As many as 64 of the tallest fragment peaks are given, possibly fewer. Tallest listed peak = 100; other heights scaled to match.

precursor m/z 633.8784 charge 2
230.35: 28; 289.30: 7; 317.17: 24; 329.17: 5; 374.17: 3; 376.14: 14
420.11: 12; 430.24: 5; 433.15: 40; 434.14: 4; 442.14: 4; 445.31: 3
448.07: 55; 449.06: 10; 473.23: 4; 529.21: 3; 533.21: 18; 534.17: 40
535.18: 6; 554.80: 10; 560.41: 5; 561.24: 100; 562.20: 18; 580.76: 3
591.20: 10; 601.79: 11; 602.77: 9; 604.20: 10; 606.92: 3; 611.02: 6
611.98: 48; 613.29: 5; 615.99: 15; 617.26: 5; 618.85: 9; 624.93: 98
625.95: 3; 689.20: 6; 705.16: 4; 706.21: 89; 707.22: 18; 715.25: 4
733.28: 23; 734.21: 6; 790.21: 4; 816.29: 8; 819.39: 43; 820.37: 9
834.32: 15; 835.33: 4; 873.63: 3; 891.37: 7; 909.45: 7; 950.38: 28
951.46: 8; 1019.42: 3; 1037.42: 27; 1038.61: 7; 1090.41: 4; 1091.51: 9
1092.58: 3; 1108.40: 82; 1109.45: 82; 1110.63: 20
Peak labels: 561.24 [b3]; 624.93 [precursor-H2O++]; 706.21 [y5]; 448.07 [b2]; 819.39 [y6]; 534.17 [y3]; 433.15 [y2]; 950.38 [y7]; 317.17 [b1]; 733.28 [b5]; 562.20 [b3 iso1]; 707.22 [y5 iso1]; 533.21 [a3]; 834.32 [b6]; 376.14 [y1]; 420.11 [a2]; 449.06 [b2 iso1]; 604.20 [a4]; 820.37 [y6 iso1]; 951.46 [y7 iso1]; 816.29 [b6-H2O]; 891.37 [b7]; 734.21 [b5 iso1]; 689.20 [y5-NH3]; 535.18 [y3 iso1]; 430.24 [b2-H2O]; 617.26 [y4-H2O]; 434.14 [y2 iso1]; 835.33 [b6 iso1]; 715.25 [b5-H2O]
Match: [+229.1629]-SMIATTGK[+229.1629]
Estimated probability: 0.99
PTMs: a TMT 6/10/11-plex tag on the N-terminus and a TMT 6/10/11-plex tag on K8
Chemical formula: C49[13C]8H101N11[15N]2O16S
Theoretical neutral mass: 1265.7419 Da
Mass error: +0.3 ppm
Explained intensity: 62%
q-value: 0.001
From protein: Protein PRRC2C (PRRC2C, Q9Y520)
Precursor neutral mass: 1265.742 Da

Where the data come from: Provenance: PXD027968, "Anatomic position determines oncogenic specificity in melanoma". The sample originates from Homo sapiens. Digestion was done with trypsin. Spectra were acquired by CID fragmentation; the instrument was Orbitrap Fusion Lumos. The fragment scans are low resolution (about ±0.5 m/z).